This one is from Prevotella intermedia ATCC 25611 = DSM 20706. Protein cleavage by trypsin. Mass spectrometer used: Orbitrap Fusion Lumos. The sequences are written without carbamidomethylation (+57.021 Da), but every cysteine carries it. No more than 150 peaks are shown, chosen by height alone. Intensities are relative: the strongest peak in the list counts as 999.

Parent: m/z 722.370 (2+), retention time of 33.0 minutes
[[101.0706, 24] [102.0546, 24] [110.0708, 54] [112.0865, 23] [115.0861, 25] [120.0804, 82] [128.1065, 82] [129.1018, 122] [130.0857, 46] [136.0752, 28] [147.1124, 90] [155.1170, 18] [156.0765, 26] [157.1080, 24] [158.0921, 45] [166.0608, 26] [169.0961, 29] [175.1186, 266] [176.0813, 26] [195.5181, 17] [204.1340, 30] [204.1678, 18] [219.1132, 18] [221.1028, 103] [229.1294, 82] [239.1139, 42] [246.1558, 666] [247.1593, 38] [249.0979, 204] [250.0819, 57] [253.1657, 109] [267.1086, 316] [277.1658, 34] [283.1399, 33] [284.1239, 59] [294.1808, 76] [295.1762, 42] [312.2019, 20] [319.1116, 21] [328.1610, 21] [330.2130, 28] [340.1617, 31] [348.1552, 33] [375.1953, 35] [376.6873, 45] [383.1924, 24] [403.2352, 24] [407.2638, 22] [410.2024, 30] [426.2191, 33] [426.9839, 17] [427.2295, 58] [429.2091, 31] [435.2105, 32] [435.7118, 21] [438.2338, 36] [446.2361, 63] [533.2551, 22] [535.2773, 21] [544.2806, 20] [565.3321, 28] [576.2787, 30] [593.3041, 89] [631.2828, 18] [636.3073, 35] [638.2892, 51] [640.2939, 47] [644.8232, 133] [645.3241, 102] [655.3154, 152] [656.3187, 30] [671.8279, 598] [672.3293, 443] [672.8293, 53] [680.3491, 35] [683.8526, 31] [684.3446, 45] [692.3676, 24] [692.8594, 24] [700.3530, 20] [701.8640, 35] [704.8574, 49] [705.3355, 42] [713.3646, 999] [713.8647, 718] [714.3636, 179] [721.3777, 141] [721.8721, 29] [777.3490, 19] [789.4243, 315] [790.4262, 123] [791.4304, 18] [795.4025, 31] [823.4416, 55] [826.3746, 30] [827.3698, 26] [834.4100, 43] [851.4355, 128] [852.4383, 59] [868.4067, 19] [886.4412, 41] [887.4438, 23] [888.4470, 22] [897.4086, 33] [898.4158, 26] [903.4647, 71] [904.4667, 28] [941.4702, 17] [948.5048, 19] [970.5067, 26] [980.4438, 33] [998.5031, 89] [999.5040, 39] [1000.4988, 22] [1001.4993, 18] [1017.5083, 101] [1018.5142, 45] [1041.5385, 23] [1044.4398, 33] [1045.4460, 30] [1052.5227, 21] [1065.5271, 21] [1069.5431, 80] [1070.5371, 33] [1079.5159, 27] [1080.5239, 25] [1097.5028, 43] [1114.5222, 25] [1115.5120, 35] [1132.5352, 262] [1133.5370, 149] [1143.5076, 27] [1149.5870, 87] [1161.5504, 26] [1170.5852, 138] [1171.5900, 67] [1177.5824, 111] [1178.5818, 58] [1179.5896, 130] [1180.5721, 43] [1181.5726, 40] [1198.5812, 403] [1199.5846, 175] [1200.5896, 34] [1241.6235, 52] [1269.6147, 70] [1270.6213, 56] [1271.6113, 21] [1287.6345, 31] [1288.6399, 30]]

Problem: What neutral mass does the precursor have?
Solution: The expression (m/z − 1.00728) × 2 evaluates to 1442.725 Da.

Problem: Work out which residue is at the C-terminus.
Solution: Arginine, i.e. R.

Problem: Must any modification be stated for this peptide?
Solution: Yes, acetylation on the N-terminus.

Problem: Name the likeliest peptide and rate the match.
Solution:
- (ac)-LRDNNPVFAEAR, good

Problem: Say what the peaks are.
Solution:
- 102.0546: Imm-E
- 112.0865: Imm-R-NH3
- 120.0804: Imm-F
- 128.1065: a1
- 157.1080: y1-H2O
- 158.0921: y1-NH3
- 175.1186: y1
- 219.1132: internal-FA
- 229.1294: y2-NH3
- 246.1558: y2
- 247.1593: y2 13C
- 295.1762: b2-NH3
- 312.2019: b2
- 348.1552: internal-FAE
- 375.1953: y3
- 376.6873: b6++
- 410.2024: b3-NH3
- 426.2191: b7++
- 427.2295: b3
- 429.2091: y4-NH3
- 446.2361: y4
- 535.2773: b9++
- 576.2787: y5-NH3
- 593.3041: y5
- 636.3073: y11-NH3++
- 638.2892: b5-NH3
- 644.8232: y11++
- 645.3241: y11++ 13C
- 655.3154: b5
- 656.3187: b5 13C
- 692.3676: y6
- 713.3646: p-H2O++
- 713.8647: p-H2O++ 13C
- 714.3636: p-H2O++ 13C2
- 789.4243: y7
- 790.4262: y7 13C
- 791.4304: y7 13C2
- 823.4416: a7
- 834.4100: b7-NH3
- 851.4355: b7
- 852.4383: b7 13C
- 886.4412: y8-NH3
- 887.4438: y8-NH3 13C
- 888.4470: y8-NH3 13C2
- 903.4647: y8
- 904.4667: y8 13C
- 970.5067: a8
- 998.5031: b8
- 999.5040: b8 13C
- 1000.4988: b8 13C2
- 1001.4993: b8 13C3
- 1017.5083: y9
- 1018.5142: y9 13C
- 1052.5227: b9-NH3
- 1069.5431: b9
- 1070.5371: b9 13C
- 1114.5222: y10-H2O
- 1115.5120: y10-NH3
- 1132.5352: y10
- 1133.5370: y10 13C
- 1170.5852: a10
- 1171.5900: a10 13C
- 1180.5721: b10-H2O
- 1181.5726: b10-H2O 13C
- 1198.5812: b10
- 1199.5846: b10 13C
- 1200.5896: b10 13C2
- 1241.6235: a11
- 1269.6147: b11
- 1270.6213: b11 13C

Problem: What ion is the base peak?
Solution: The ion observed at m/z 713.3646 is p-H2O++. It represents the whole peptide after loss of water.

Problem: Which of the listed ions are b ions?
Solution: b2, b3, b5, b6, b7, b8, b9, b10 and b11.

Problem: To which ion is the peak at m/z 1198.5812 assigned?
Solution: The peak at m/z 1198.5812 belongs to b10, i.e. the first 10 residues (LRDNNPVFAE), charge 1+.